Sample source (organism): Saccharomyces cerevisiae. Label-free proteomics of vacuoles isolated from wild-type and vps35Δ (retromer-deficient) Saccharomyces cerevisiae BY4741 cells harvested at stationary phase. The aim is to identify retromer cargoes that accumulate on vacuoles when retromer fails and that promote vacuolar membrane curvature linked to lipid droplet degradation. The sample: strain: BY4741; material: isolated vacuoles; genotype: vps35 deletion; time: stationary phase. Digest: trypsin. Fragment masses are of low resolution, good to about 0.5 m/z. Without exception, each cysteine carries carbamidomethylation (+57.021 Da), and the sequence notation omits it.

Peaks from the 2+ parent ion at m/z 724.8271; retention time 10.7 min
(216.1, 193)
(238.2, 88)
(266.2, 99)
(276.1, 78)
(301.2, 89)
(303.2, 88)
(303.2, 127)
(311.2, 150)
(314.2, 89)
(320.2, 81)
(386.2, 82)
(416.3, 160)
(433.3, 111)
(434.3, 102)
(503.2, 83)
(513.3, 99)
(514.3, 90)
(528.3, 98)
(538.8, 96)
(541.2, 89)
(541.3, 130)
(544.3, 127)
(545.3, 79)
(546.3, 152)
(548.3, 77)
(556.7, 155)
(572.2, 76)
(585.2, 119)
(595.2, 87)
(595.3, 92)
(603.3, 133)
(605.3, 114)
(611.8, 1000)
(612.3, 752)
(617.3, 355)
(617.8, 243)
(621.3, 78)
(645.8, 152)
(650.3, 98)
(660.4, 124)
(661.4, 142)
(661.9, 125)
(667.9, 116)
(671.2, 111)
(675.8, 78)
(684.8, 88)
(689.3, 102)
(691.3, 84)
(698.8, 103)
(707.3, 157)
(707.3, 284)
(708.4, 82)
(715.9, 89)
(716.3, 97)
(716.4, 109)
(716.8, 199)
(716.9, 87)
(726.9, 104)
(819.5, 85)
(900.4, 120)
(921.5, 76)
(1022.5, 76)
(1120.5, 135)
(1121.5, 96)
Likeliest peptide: NTLSDEEDLEQR (0.99)
Modifications: none
Error: -2.1 ppm
Intensity explained: 24%
Bond coverage: 6 of 11
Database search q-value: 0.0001
Taxon: Saccharomyces cerevisiae
Measured neutral mass: 1447.640 Da
Peak assignments:
ion	m/z
y2	303.2
y4	545.3
y9	1120.5
y10++	617.3
y11++	667.9
b2	216.1
b4	416.3
y4-NH3	528.3
y7-H2O	900.4
b3-H2O	311.2
b5-H2O	513.3
a3	301.2
a5	503.2
y5 or b6	660.4
precursor-H2O++	715.9
y9 isotope	1121.5